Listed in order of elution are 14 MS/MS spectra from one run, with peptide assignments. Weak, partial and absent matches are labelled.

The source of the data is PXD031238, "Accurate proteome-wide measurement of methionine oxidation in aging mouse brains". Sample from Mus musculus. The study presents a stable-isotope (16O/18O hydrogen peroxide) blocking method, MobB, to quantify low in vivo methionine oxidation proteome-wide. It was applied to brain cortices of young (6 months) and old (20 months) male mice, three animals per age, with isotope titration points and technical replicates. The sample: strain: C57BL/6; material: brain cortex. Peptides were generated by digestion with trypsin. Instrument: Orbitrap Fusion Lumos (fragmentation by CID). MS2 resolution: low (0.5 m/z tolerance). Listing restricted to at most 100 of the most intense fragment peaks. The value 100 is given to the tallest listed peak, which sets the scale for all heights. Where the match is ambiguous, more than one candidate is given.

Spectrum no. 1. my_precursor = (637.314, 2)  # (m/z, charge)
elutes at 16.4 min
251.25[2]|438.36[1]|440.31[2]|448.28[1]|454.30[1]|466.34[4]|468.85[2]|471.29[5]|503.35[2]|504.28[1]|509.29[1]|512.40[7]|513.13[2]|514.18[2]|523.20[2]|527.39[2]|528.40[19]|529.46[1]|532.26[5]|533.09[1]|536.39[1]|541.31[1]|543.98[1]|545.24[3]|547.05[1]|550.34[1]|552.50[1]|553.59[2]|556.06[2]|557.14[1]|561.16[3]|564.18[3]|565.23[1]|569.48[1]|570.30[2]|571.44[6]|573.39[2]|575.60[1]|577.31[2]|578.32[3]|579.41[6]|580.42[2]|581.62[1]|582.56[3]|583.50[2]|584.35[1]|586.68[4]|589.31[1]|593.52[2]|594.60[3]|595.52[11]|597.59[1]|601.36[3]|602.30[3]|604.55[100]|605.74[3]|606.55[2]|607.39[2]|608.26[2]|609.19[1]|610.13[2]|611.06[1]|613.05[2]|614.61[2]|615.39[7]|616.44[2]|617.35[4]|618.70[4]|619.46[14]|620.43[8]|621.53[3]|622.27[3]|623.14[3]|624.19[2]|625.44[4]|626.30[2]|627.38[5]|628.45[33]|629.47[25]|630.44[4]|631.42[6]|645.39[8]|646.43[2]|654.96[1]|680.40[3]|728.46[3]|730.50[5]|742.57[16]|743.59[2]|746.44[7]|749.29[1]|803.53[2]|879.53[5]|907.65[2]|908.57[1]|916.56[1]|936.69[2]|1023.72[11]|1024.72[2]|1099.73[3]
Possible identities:
* TM(ox)SGHLTGPQAR as its M+2 isotope - 99%
Marked peaks: 471.29 (y4); 528.40 (y5); 529.46 (y5 13C); 625.44 (b6-H2O); 626.30 (b6-H2O 13C); 742.57 (y7); 743.59 (y7 13C); 879.53 (y8); 936.69 (y9); 1023.72 (y10); 1024.72 (y10 13C)

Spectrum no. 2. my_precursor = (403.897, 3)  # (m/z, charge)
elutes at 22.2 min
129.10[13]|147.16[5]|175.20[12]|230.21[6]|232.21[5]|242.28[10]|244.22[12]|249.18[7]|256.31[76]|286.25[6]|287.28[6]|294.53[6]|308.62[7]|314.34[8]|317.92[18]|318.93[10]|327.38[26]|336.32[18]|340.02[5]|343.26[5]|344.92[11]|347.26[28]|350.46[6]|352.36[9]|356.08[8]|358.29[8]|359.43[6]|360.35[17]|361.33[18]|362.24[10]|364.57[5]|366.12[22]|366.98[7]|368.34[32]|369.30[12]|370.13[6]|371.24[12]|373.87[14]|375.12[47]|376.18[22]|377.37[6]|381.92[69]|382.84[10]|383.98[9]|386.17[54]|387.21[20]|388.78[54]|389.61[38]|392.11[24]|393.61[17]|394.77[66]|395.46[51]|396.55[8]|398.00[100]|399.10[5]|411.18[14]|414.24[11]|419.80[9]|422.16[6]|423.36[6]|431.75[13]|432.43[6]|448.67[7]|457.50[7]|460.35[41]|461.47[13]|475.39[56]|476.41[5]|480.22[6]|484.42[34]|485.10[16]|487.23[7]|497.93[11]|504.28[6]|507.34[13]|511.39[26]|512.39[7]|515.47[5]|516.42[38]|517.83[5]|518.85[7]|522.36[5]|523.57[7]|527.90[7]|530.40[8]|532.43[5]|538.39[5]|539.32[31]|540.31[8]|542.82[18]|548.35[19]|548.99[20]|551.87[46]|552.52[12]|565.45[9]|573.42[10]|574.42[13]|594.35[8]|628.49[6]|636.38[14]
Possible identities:
* LKEQHLLGDR as its M+1 isotope - 99%
Marked peaks: 175.20 (y1); 242.28 (b2); 343.26 (a3); 347.26 (y3); 371.24 (b3); 375.12 (b6++); 419.80 (y7++); 431.75 (b7++); 460.35 (y4 or b8++); 484.42 (y8++); 548.35 (y9++); 573.42 (y5); 636.38 (b5)

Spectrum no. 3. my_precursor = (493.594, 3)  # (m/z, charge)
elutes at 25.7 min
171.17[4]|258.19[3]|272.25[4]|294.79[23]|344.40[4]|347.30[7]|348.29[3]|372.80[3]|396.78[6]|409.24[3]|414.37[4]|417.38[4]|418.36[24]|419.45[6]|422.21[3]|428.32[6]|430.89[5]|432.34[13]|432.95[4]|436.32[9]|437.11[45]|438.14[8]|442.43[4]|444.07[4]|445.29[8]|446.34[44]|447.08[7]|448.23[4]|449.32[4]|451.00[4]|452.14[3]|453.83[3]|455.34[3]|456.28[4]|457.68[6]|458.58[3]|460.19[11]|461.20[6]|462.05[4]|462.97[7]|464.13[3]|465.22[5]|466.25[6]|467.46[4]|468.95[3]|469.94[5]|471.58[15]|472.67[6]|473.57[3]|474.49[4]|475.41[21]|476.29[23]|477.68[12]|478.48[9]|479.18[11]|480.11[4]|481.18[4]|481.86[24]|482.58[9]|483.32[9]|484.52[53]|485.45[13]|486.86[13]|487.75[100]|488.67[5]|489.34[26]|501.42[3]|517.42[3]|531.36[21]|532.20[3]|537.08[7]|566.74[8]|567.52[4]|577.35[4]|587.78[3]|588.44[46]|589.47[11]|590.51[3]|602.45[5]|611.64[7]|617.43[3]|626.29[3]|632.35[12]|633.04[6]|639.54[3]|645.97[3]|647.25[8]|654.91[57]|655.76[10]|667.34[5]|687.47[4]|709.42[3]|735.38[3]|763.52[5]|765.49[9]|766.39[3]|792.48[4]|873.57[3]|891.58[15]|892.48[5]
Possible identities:
* GLSM(ox)AKEGVVAAAEK as its M+2 isotope - 90%
Marked peaks: 171.17 (b2); 294.79 (y6++); 347.30 (y3); 418.36 (y4); 419.45 (y4 13C); 436.32 (b9-H2O++ or y13+++); 437.11 (y9++); 445.29 (b9++); 476.29 (b5); 489.34 (y5); 588.44 (y6); 589.47 (y6 13C); 687.47 (y7); 873.57 (y9)

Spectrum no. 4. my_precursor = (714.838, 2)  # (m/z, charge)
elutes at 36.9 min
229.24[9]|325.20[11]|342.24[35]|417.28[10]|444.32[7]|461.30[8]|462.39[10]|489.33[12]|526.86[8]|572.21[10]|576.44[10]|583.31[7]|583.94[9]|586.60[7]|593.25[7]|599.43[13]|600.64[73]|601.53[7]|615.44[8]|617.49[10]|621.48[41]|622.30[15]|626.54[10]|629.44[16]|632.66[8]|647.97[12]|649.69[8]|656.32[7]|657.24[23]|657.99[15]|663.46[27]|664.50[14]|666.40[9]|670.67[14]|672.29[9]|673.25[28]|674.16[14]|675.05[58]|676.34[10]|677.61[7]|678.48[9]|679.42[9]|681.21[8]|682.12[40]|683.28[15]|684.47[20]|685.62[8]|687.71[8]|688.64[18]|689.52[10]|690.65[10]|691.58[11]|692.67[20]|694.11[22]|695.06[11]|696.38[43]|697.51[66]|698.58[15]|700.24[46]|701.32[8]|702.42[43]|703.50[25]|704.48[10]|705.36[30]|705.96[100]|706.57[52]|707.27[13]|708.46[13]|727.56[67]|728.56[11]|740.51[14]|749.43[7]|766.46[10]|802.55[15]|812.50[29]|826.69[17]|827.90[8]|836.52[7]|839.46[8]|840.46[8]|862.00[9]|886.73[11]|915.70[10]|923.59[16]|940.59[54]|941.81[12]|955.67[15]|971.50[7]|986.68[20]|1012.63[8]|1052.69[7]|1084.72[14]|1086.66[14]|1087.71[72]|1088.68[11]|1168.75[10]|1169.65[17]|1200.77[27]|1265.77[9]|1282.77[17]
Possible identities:
* NNLFQM(ox)SNSDIK as its M+2 isotope - 70%
Marked peaks: 229.24 (b2); 325.20 (b3-NH3); 342.24 (b3); 444.32 (y4-H2O); 461.30 (a4); 462.39 (y4); 489.33 (b4); 576.44 (y5); 599.43 (b5-H2O); 617.49 (b5); 663.46 (y6); 664.50 (y6 13C); 1052.69 (b9)

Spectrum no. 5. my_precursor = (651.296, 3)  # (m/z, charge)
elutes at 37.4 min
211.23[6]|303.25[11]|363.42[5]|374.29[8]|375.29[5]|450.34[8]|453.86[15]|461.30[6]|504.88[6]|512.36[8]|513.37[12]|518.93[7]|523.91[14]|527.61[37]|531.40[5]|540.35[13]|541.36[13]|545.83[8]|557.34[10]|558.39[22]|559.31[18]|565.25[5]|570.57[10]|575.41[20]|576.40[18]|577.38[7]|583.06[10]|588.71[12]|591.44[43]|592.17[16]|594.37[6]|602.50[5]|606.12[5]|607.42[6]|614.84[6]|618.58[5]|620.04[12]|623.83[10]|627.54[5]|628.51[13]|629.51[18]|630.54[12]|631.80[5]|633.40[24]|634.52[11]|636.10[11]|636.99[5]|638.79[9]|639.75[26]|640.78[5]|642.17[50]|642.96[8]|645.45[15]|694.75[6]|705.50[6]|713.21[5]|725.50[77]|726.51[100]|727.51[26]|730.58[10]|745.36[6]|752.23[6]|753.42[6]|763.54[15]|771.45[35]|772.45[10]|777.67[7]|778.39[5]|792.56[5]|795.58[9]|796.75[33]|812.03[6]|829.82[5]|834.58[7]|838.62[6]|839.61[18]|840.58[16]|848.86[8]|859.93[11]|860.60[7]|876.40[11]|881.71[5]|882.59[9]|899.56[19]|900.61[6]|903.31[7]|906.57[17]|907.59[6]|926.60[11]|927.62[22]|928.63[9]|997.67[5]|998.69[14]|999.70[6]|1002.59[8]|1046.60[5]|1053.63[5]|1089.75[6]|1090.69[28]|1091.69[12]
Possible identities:
* VRPYFNEFQGM(ox)DSESK as its M+2 isotope - 35%
Marked peaks: 450.34 (y4); 453.86 (b7++); 527.61 (b8++); 565.25 (y5); 591.44 (b9++); 620.04 (b10++); 752.23 (y7-NH3); 906.57 (b7); 907.59 (b7 13C); 1053.63 (b8)

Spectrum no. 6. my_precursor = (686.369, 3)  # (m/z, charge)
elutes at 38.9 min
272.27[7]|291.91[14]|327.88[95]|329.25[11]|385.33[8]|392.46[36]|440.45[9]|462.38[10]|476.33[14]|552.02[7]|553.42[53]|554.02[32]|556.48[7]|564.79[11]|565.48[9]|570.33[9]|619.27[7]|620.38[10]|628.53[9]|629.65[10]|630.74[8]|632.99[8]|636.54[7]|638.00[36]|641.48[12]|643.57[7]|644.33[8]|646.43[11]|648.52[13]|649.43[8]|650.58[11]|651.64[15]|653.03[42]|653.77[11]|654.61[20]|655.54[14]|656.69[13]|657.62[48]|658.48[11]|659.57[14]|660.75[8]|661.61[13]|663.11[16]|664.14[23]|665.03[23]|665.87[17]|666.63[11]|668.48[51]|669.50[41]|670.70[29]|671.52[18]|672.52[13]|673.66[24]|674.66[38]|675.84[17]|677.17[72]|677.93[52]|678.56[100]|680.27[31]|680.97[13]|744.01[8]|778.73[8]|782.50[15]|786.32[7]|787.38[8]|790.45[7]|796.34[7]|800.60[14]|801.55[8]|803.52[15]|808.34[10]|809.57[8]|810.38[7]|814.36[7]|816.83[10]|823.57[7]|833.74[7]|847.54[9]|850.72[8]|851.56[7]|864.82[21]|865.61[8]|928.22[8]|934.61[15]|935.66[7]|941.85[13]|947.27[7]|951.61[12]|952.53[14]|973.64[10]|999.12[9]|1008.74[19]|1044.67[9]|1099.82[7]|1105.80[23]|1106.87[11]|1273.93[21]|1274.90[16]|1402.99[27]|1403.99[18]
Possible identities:
* RREPDEPAPPEVLLQPGR as its M+1 isotope - 98%
Marked peaks: 327.88 (b5++); 329.25 (y3); 392.46 (b6++); 476.33 (b8++); 553.42 (y10++); 636.54 (b5-H2O); 654.61 (b5); 678.56 (b12-H2O++); 680.27 (precursor-H2O+++); 744.01 (b13++); 800.60 (b14++); 808.34 (y15++); 864.82 (b15++); 934.61 (b8-NH3); 935.66 (b8-NH3 13C); 941.85 (b17++ or y17-H2O++); 951.61 (b8); 1008.74 (y9); 1105.80 (y10); 1106.87 (y10 13C); 1273.93 (y12); 1274.90 (y12 13C); 1402.99 (y13); 1403.99 (y13 13C)

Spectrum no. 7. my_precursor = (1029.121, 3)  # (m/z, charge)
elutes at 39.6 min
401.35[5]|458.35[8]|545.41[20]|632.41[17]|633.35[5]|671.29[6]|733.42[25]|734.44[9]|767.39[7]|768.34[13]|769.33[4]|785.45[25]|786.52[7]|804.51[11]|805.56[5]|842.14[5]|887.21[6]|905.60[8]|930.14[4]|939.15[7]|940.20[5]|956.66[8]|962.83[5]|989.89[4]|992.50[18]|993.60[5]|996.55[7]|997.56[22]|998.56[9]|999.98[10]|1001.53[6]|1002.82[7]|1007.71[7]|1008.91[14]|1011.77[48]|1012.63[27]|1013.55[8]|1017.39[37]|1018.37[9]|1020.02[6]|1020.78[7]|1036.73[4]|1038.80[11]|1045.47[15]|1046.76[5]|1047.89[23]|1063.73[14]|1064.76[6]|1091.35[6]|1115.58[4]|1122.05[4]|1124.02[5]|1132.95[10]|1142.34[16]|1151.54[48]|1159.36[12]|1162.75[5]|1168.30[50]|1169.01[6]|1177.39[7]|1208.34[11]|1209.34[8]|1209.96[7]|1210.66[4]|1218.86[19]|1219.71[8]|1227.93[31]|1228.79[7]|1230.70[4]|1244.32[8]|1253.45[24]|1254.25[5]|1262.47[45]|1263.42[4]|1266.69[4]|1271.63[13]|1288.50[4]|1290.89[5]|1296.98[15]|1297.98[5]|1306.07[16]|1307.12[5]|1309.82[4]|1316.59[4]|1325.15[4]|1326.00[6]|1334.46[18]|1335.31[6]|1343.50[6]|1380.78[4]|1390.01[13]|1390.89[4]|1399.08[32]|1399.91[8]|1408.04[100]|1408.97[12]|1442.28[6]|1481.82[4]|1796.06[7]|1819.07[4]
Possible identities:
* TFSDM(ox)ANPDPDGSQN(deam)SLQVASTATSSGEPR as its M+1 isotope - 45%
* TFSDM(ox)AN(deam)PDPDGSQNSLQVASTATSSGEPR as its M+1 isotope - 25%
* TFSDM(ox)ANPDPDGSQ(deam)NSLQVASTATSSGEPR as its M+1 isotope - 10%
* TFSDM(ox)ANPDPDGSQNSLQ(deam)VASTATSSGEPR as its M+1 isotope - 5%
Marked peaks (best match): 401.35 (y3); 458.35 (y4); 545.41 (y5); 632.41 (y6); 633.35 (y6 13C); 733.42 (y7); 734.44 (y7 13C); 804.51 (y8); 805.56 (y8 13C); 905.60 (y9); 992.50 (y10); 993.60 (y10 13C); 1011.77 (b19++); 1063.73 (y11); 1064.76 (y11 13C); 1151.54 (y23++); 1162.75 (y12); 1244.32 (y25++)

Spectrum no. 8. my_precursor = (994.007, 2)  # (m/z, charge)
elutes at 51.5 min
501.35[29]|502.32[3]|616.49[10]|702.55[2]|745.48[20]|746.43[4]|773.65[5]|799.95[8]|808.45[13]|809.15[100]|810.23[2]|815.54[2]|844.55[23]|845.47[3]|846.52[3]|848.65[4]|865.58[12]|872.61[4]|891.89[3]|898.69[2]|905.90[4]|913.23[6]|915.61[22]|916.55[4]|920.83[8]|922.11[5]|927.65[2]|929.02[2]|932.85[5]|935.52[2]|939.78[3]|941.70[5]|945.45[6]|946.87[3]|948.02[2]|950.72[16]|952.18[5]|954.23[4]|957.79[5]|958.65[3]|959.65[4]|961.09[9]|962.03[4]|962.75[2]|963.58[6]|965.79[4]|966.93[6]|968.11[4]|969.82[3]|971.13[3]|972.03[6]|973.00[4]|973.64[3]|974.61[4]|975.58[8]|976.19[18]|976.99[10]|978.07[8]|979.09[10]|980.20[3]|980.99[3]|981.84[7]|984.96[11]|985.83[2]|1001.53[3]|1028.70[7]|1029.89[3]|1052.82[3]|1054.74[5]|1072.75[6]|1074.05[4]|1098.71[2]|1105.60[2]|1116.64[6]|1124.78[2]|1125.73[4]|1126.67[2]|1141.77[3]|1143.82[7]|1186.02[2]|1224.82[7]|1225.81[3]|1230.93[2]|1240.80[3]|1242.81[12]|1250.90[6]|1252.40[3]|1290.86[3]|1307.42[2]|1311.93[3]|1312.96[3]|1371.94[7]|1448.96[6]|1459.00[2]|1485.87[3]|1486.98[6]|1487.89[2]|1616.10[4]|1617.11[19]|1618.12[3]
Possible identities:
* EQIPAGTM(ox)LLAVEDPQTR as its M+2 isotope - 55%
Marked peaks: 501.35 (y4); 502.32 (y4 13C); 616.49 (y5); 745.48 (y6); 746.43 (y6 13C); 844.55 (y7 or b8); 915.61 (y8); 916.55 (y8 13C); 984.96 (precursor-NH3++); 1028.70 (y9); 1029.89 (y9 13C); 1240.80 (b12)

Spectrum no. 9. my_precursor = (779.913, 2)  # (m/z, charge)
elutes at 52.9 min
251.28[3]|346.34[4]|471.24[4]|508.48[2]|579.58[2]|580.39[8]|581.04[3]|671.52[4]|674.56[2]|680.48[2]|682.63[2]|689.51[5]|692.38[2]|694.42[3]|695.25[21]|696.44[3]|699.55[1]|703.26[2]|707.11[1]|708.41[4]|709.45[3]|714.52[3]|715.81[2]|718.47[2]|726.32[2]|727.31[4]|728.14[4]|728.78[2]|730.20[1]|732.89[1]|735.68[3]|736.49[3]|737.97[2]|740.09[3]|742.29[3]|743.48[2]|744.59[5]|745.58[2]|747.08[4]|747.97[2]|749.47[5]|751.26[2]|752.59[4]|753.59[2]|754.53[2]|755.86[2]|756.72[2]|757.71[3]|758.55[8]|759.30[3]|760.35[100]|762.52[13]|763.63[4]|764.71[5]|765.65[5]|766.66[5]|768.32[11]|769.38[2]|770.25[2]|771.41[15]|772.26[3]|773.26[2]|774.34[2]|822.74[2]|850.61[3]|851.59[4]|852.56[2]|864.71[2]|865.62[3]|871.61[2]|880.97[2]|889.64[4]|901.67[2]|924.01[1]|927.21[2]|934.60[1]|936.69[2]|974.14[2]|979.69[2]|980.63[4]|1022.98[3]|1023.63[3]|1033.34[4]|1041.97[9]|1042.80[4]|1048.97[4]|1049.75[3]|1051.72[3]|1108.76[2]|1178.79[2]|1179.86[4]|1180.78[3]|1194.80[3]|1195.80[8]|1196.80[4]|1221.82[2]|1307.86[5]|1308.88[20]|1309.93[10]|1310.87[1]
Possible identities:
* HILSQEGVWGLYR as its M+1 isotope - 65%
Marked peaks: 251.28 (b2); 346.34 (b3-H2O); 579.58 (b5); 694.42 (y5); 708.41 (b6); 850.61 (y7); 864.71 (b8); 1194.80 (y10); 1307.86 (y11)

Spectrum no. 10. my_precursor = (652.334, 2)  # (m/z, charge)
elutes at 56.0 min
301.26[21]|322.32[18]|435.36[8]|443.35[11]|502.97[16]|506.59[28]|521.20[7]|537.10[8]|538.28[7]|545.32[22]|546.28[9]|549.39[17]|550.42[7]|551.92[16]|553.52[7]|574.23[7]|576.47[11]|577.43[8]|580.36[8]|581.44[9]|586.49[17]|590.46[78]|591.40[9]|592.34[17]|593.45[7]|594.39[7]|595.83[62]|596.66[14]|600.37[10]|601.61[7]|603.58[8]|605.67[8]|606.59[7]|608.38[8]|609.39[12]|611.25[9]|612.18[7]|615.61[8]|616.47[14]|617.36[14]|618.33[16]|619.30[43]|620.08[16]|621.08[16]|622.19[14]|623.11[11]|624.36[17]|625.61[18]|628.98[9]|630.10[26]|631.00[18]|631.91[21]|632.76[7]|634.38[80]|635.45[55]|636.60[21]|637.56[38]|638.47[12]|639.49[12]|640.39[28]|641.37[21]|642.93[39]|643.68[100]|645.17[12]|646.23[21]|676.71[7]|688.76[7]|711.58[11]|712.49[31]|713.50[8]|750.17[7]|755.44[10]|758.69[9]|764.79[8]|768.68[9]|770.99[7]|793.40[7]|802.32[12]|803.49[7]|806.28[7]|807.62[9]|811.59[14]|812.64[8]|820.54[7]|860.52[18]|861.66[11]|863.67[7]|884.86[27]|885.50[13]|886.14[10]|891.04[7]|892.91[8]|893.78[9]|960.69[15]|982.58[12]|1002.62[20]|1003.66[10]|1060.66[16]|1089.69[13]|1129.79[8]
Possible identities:
* ITEM(ox)VYNIFR as its M+2 isotope - 60%
Marked peaks: 322.32 (y2); 435.36 (y3); 549.39 (y4); 550.42 (y4 13C); 590.46 (b5); 591.40 (b5 13C); 712.49 (y5); 713.50 (y5 13C); 811.59 (y6); 812.64 (y6 13C)

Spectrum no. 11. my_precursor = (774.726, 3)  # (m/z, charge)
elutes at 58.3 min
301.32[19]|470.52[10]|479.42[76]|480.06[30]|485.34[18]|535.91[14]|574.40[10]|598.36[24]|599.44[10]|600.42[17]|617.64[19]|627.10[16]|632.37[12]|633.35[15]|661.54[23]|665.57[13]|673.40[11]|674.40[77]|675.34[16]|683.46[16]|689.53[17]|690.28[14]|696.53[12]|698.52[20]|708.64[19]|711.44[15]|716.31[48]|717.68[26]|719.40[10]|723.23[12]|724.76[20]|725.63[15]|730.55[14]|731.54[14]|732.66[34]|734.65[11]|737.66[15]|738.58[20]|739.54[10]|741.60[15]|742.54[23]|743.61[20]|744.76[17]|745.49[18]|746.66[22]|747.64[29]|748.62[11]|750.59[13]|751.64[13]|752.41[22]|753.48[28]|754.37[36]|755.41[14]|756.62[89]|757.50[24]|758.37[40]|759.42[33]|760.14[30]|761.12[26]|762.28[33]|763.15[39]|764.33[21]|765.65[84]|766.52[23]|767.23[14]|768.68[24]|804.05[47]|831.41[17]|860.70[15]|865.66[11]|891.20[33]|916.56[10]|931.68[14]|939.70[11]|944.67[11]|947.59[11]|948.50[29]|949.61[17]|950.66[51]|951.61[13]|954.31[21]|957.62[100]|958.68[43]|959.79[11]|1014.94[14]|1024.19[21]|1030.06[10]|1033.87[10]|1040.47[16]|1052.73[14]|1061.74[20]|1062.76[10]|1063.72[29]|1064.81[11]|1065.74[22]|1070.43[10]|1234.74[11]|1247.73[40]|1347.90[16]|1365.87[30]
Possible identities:
* TVSEWISQM(ox)ATLPQASNLATR as its M+2 isotope - 75%
Marked peaks: 479.42 (y9++); 535.91 (y10++); 574.40 (y5); 661.54 (y6); 698.52 (b6-H2O); 716.31 (b6); 732.66 (y7); 860.70 (y8); 957.62 (y9); 958.68 (y9 13C)

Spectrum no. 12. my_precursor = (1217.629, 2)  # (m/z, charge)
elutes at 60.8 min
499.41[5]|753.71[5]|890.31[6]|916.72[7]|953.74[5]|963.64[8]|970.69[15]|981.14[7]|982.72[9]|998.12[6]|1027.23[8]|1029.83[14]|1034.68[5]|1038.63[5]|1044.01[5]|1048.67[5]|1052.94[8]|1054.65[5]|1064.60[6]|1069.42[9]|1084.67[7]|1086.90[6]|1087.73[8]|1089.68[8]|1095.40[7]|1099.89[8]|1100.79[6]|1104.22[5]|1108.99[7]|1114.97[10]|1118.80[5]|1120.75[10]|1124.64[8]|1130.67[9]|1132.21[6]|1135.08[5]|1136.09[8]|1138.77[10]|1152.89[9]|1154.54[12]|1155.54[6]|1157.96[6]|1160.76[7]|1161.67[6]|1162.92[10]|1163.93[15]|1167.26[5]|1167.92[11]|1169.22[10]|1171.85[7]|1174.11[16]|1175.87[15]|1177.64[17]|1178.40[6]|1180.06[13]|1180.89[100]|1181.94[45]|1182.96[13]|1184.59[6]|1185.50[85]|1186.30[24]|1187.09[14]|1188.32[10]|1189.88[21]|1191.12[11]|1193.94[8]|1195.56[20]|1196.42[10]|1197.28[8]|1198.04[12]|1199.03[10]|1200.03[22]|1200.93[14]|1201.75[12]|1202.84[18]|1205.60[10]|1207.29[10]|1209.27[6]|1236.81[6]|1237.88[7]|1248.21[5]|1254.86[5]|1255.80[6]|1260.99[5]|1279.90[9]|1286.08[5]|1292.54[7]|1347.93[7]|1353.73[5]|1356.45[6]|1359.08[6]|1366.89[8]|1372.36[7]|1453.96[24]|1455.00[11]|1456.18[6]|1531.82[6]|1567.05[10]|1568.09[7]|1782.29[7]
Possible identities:
* M(ox)LDLYSQISSVPIGYNHPALAK as its M+1 isotope - 95%
Marked peaks: 499.41 (y5); 953.74 (y9-NH3); 963.64 (b8-NH3); 970.69 (y9); 1029.83 (y19++); 1154.54 (b10); 1155.54 (b10 13C); 1180.89 (y11); 1181.94 (y11 13C); 1236.81 (b11-NH3); 1279.90 (y12); 1366.89 (y13); 1453.96 (y14); 1455.00 (y14 13C); 1567.05 (y15); 1568.09 (y15 13C); 1782.29 (y17)

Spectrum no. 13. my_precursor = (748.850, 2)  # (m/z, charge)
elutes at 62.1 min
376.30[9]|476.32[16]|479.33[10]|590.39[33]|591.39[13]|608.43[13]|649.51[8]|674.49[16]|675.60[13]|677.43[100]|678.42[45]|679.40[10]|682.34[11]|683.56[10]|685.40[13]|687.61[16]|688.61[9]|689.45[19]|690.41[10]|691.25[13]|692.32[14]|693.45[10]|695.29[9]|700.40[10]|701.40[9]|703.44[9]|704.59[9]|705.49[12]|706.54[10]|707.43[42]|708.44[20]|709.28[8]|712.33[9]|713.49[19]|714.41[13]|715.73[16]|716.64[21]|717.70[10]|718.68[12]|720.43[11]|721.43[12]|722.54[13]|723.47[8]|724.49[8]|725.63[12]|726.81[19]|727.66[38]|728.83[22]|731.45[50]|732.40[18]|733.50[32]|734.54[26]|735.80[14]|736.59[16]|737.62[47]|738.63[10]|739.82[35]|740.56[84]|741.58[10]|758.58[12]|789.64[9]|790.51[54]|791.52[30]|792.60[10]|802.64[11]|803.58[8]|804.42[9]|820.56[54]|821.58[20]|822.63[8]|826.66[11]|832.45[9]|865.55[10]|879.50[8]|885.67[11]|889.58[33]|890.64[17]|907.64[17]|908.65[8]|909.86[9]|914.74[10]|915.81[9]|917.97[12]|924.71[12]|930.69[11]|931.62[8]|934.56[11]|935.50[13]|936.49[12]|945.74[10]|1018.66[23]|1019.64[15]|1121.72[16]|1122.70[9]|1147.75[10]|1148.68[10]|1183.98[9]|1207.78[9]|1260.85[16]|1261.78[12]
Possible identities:
* SM(ox)LEEVISNWDR as its M+2 isotope - 99%
Marked peaks: 476.32 (y3); 590.39 (y4); 591.39 (y4 13C); 677.43 (y5); 678.42 (y5 13C); 705.49 (b6); 739.82 (precursor-NH3++); 790.51 (y6); 791.52 (y6 13C); 889.58 (y7); 890.64 (y7 13C); 1018.66 (y8); 1147.75 (y9); 1260.85 (y10); 1261.78 (y10 13C)

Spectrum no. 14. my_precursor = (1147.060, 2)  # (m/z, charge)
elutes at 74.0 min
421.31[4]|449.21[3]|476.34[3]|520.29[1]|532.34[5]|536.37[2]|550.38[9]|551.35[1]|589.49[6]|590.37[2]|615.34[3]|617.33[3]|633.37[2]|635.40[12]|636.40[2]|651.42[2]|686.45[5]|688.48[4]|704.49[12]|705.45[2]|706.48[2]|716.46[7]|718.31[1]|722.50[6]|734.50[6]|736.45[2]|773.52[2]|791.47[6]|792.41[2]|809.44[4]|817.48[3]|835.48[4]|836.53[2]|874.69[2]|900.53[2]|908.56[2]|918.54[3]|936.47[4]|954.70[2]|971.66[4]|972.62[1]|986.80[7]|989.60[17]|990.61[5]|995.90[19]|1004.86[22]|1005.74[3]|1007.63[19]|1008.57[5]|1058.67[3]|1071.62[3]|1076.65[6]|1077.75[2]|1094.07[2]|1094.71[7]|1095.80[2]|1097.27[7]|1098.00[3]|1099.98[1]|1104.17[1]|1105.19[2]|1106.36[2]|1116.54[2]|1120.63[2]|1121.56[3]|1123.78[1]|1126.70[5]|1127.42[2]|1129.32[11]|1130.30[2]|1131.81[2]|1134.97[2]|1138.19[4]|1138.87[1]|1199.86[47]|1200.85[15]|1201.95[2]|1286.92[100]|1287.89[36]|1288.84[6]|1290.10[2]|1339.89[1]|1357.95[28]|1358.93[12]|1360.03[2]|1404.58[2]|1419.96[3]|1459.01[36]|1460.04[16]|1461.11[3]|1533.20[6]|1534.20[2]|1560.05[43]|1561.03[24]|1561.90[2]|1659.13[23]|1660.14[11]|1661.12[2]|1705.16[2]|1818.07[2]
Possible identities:
* GEVPC[+47.9847]TVTTASPLDDAVLSELK - 40%
Marked peaks: 476.34 (y4); 589.49 (y5); 590.37 (y5 13C); 635.40 (b6); 636.40 (b6 13C); 706.48 (a7); 716.46 (b7-H2O); 734.50 (b7); 817.48 (b8-H2O); 835.48 (b8); 836.53 (b8 13C); 874.69 (y8); 918.54 (b9-H2O); 936.47 (b9); 971.66 (y9-H2O); 989.60 (b10-H2O); 995.90 (y19-H2O++); 1004.86 (y19++); 1007.63 (b10); 1008.57 (b10 13C); 1076.65 (b11-H2O); 1077.75 (b11-H2O 13C); 1094.71 (b11); 1095.80 (b11 13C); 1199.86 (y11); 1200.85 (y11 13C); 1286.92 (y12); 1287.89 (y12 13C); 1357.95 (y13); 1358.93 (y13 13C); 1419.96 (b14); 1459.01 (y14); 1460.04 (y14 13C); 1560.05 (y15); 1561.03 (y15 13C); 1659.13 (y16); 1660.14 (y16 13C); 1818.07 (b18)